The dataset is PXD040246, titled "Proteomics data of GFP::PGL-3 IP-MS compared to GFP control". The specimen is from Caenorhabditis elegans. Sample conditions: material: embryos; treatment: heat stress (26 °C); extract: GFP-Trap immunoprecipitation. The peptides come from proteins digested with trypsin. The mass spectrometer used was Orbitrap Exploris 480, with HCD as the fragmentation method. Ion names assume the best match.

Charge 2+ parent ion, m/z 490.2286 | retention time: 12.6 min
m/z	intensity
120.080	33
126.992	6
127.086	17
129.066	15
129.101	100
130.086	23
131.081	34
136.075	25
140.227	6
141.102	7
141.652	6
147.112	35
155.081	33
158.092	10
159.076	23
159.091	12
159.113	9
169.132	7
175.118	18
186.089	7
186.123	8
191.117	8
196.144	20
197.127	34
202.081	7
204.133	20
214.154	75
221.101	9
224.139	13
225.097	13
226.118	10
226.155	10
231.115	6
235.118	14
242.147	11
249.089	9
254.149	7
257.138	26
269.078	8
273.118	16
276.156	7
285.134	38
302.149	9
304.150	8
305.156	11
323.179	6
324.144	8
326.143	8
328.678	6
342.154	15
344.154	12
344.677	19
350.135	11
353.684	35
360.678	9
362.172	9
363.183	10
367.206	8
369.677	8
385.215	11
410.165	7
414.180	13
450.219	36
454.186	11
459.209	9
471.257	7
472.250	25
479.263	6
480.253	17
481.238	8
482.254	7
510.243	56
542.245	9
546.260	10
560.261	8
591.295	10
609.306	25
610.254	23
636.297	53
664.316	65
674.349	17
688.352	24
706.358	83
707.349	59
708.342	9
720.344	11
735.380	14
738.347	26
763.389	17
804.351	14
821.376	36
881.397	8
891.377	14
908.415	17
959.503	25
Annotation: 129.10 [y1-H2O] | 130.09 [y1-NH3] | 131.08 [a2] | 147.11 [y1] | 159.08 [b2] | 159.09 [imm(W)] | 273.12 [b3] | 276.16 [y2] | 326.14 [b4-H2O] | 344.15 [b4] | 363.18 [y3] | 450.22 [y4] | 636.30 [y5] | 804.35 [y7-NH3] | 821.38 [y7] | 891.38 [y8-NH3] | 908.42 [y8]
Shortlist:
* ASNAWSSEK: almost certain, 99%
PTMs: none
Formula: C41H62N12O16
Calculated mass: 978.4407 Da
Mass error: +2.0 ppm
Bond coverage: 8 of 8
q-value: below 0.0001
Source protein: Acetyl-CoA C-acetyltransferase (CELE_T02G5.7, Q22101)